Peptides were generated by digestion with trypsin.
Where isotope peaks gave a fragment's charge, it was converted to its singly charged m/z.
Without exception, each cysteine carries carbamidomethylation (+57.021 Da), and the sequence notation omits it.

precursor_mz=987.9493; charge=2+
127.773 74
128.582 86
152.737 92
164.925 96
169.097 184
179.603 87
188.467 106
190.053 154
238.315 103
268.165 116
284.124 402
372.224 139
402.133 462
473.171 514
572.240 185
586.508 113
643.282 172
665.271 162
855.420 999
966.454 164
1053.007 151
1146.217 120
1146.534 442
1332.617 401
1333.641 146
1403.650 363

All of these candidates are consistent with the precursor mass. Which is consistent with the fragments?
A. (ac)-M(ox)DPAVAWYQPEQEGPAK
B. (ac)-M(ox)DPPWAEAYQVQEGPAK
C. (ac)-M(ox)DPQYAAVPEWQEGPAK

Best fit: A
In terms of matched b and y ions, the counts are 10 for A, 3 for B and 3 for C.

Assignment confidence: high, 99%
Fragment assignments:
372.224: y(4)
855.420: y(8)
1146.534: y(10) +YQ
1332.617: y(11) +W
1403.650: y(12) +A
190.053: b(1) +(ac)-M(ox)
402.133: b(3) +DP
473.171: b(4) +A
572.240: b(5) +V
643.282: b(6) +A
966.454: y(9)-NH3
169.097: int. PA
268.165: int. PAV
284.124: int. DPA